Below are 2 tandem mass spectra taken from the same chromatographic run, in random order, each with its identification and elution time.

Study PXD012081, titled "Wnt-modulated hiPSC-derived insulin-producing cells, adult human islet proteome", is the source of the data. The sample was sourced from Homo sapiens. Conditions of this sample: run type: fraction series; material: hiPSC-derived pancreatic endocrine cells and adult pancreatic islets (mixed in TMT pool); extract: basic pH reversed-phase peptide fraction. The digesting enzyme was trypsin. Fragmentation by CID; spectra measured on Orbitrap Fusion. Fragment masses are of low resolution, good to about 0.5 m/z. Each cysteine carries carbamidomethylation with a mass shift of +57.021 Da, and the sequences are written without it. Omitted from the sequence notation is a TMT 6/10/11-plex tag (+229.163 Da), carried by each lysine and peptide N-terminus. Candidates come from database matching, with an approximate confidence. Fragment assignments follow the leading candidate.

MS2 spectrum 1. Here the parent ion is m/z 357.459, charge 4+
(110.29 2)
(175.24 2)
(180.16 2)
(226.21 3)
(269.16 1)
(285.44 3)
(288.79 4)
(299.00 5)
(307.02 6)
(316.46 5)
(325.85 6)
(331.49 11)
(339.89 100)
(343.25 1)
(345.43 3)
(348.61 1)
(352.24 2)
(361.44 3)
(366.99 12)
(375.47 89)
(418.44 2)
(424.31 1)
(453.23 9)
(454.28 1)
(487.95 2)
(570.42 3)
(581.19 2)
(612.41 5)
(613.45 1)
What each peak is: y5-NH3++ at 331.49; y5++ at 339.89; b1 at 343.25; b4++ at 375.47; y3 at 453.23; y3 13C at 454.28; y4 at 581.19; b3 at 612.41; b3 13C at 613.45
Top candidate: IIRHPQYDR
Posterior probability: 98%
RT: 14.7 min

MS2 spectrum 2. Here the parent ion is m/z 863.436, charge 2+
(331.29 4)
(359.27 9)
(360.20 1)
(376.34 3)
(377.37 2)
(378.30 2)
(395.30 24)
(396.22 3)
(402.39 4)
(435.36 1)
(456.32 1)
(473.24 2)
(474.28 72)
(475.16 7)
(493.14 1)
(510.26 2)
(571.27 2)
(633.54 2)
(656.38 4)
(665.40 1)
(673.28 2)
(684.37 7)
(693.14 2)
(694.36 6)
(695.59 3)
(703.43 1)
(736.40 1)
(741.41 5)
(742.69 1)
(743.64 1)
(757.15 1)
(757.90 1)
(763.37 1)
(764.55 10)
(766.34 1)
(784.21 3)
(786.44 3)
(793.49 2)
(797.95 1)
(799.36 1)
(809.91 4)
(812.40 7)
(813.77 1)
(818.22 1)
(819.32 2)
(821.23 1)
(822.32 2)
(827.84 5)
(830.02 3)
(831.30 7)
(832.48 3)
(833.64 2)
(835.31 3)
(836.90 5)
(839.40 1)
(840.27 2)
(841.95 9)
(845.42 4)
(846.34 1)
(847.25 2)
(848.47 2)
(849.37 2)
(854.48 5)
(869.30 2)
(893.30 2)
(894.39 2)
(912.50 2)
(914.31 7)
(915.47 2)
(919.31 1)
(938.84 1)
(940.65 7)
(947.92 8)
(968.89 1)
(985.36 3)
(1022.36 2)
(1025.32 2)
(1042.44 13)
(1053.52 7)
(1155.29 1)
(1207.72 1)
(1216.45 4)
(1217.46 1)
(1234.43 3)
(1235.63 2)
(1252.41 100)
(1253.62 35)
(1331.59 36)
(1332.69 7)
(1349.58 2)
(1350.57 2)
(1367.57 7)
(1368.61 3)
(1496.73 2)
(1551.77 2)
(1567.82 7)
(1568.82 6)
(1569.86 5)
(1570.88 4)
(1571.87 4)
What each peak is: a1 at 331.29; b1 at 359.27; b1 13C at 360.20; y3 at 395.30; y3 13C at 396.22; b2 at 474.28; b2 13C at 475.16; a4 at 656.38; y5 at 673.28; b4 at 684.37; b5 at 741.41; y6 at 786.44; b6 at 812.40; y7-NH3 at 840.27; prec-H2O++ at 854.48; b7 at 869.30; y8 at 914.31; y8 13C at 915.47; b8 at 940.65; y9 at 985.36; y10 at 1042.44; b9 at 1053.52; b10 at 1216.45; b10 13C at 1217.46; y12-H2O at 1234.43; y12 at 1252.41; b11 at 1331.59; b11 13C at 1332.69; y13-H2O at 1349.58; y13 at 1367.57; y13 13C at 1368.61
Top candidate: EDPIGAGALYDYGR
Posterior probability: 99%
RT: 83.9 min